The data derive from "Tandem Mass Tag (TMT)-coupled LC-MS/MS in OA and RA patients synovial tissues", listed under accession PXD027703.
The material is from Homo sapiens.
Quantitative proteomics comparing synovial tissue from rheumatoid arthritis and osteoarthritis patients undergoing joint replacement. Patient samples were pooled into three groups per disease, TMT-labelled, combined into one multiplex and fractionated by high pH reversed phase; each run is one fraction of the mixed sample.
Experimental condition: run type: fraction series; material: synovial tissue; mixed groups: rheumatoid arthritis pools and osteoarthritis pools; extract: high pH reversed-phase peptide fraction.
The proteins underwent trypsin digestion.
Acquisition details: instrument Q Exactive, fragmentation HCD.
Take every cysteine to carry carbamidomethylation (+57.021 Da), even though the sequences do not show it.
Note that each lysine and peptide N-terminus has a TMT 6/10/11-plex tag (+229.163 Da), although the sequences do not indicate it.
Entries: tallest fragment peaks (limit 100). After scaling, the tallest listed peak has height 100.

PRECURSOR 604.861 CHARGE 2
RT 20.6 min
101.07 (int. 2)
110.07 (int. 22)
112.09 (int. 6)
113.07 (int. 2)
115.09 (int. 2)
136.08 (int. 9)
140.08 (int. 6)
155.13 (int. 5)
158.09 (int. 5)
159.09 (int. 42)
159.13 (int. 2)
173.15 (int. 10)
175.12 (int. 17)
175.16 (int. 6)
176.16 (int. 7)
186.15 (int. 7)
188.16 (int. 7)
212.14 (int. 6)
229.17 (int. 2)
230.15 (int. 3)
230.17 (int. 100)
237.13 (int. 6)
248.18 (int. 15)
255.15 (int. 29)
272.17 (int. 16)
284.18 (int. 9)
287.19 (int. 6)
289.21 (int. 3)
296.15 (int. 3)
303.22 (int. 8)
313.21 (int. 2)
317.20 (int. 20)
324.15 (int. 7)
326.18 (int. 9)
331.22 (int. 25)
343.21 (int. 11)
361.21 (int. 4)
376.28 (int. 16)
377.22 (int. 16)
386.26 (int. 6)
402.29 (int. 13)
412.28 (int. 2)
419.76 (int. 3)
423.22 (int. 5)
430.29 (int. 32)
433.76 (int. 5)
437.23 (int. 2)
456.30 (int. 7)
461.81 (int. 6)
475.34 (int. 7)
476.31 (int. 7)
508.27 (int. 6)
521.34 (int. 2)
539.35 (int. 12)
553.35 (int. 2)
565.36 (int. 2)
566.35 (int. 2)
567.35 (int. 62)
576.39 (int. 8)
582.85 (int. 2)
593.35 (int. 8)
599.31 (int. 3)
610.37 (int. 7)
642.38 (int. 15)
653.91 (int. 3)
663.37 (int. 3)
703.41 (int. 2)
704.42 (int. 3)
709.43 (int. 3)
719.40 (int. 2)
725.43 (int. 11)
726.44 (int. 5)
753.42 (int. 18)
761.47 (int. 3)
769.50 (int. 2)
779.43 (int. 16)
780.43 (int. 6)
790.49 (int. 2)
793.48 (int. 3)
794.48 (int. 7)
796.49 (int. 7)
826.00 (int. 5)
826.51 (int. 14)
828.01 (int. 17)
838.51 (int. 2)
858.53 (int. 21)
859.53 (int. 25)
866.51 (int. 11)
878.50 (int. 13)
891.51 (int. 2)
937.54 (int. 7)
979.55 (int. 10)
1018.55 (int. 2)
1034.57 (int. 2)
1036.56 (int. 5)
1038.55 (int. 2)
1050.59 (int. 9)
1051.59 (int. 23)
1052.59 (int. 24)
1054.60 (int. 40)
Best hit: TVHWIAPR
Confidence: almost certain, 99%
Mods: only the fixed ones; Molecular formula: C54[13C]4H90N15[15N]O12; Calculated monoisotopic mass: 1207.7029 Da; Source protein: Fibronectin (FN1, P02751); Protein positions: 1466-1473; Stretches of unproven order: none
Annotated peaks:
- Imm-H, 110.07
- Imm-R-NH3, 112.09
- y1-NH3, 158.09
- Imm-W, 159.09
- y1, 175.12
- tag ion, 230.17
- internal-VH, 237.13
- y2-NH3, 255.15
- y2, 272.17
- internal-HW-CO, 296.15
- a1, 303.22
- internal-HW, 324.15
- y3-NH3, 326.18
- b1, 331.22
- y3, 343.21
- b4²⁺, 377.22
- a2, 402.29
- b2-H2O, 412.28
- internal-VHW, 423.22
- b2, 430.29
- b5²⁺, 433.76
- internal-HWI, 437.23
- y4, 456.30
- internal-HWIA, 508.27
- a3, 539.35
- b3, 567.35
- y5, 642.38
- a4, 725.43
- b4, 753.42
- y6, 779.43
- a5, 838.51
- b5, 866.51
- y7, 878.50
- b6, 937.54